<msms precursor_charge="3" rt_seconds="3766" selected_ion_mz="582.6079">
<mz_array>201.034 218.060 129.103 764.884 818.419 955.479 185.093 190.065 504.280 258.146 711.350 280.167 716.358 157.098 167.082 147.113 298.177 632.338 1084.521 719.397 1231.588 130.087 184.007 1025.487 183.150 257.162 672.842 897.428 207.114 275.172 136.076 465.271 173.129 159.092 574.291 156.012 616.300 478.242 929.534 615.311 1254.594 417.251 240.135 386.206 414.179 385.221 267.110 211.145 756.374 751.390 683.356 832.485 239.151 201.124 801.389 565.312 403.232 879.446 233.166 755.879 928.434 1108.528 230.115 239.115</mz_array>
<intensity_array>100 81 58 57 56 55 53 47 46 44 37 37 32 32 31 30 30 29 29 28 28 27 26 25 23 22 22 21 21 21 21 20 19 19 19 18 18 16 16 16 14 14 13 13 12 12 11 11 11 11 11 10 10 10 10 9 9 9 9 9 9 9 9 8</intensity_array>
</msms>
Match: GC[Carbamidomethyl]PSLFEHWQTQQK (99%)
Mods: carbamidomethylation on C2; Bonds covered: 12 of 13; From protein: Vitellogenin domain-containing protein (mttp, A0A8C4GF82); Measured neutral mass: 1744.802 Da; Residues the ladder does not order: G1-C2
Annotation:
- y1-H2O, 129.10
- y1-NH3, 130.09
- y1, 147.11
- int(PS-CO), 157.10
- immonium W, 159.09
- int(PS-H2O), 167.08
- int(SL-CO), 173.13
- int(PS), 185.09
- a2, 190.07
- int(SL), 201.12
- b2, 218.06
- int(QT), 230.12
- int(EH-CO), 239.12
- y2-H2O, 257.16
- y2-NH3, 258.15
- int(EH), 267.11
- y2, 275.17
- int(PSL-H2O), 280.17
- int(PSL), 298.18
- y3-H2O, 385.22
- y3-NH3, 386.21
- y3, 403.23
- int(FEH), 414.18
- y7^2, 478.24
- y4, 504.28
- int(PSLFE), 574.29
- y5-NH3, 615.31
- y9^2, 616.30
- y5, 632.34
- y10^2, 672.84
- int(PSLFEH), 711.35
- y11^2, 716.36
- y12-H2O^2, 755.88
- y12-NH3^2, 756.37
- y12^2, 764.88
- y6-NH3, 801.39
- y6, 818.42
- y7, 955.48
- y8, 1084.52
- y9, 1231.59

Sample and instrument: Sample organism: Dicentrarchus labrax. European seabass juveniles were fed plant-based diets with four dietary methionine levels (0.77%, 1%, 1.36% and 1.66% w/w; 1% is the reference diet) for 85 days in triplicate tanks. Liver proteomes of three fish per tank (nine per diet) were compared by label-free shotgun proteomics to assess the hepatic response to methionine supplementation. Recorded for this sample: material: liver; time: 85 days of feeding. Proteolysis was carried out with trypsin. The data come from Q Exactive.